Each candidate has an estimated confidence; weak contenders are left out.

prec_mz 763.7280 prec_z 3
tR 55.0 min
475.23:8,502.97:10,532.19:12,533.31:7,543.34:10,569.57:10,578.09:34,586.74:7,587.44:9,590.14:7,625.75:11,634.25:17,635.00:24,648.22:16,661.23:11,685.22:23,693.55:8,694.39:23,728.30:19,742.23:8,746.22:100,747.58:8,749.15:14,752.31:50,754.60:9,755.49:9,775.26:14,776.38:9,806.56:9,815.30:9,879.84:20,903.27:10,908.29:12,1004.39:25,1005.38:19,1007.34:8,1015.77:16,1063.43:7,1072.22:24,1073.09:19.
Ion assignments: y4 475.23; y5 +G 532.19; y6 +E 661.23; y7 +N 775.26; y8 +Q 903.27; y9 +T 1004.39; b11^2 543.34; b12^2 +S 586.74; b16^2 815.30; b17^2 +E 879.84; b21^2 1072.22; b12-H2O^2 or b12-NH3^2 578.09; b6 or b13-H2O^2 634.25; y9 isotope 1005.38
Matches: {"AC[Methylthio]GVTRPVIAASITQNEGSQLK": 0.99}
Modifications: methylthio (MMTS) blocking on C2; Molecular formula: C95H165N29O32S2; Monoisotopic mass: 2288.1617 Da; Mass error: +0.2 ppm; Matched intensity: 33%; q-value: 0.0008; From protein: Small nuclear ribonucleoprotein associated homolog 13 (snu-13, Q21568); Position in protein: 92-113; Order not fixed by the main ion series: A1-A11, S19-L21

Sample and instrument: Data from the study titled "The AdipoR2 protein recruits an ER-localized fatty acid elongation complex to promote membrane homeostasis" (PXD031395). The study covers Caenorhabditis elegans and Homo sapiens. The sample: material: whole worms; genotype: HA::PAQR-2 (endogenous tag); extract: anti-HA immunoprecipitate; method: Orbitrap Fusion, CID ion trap. The digesting enzyme was trypsin. The data were collected using CID fragmentation. Fragment m/z values are accurate only to about 0.5.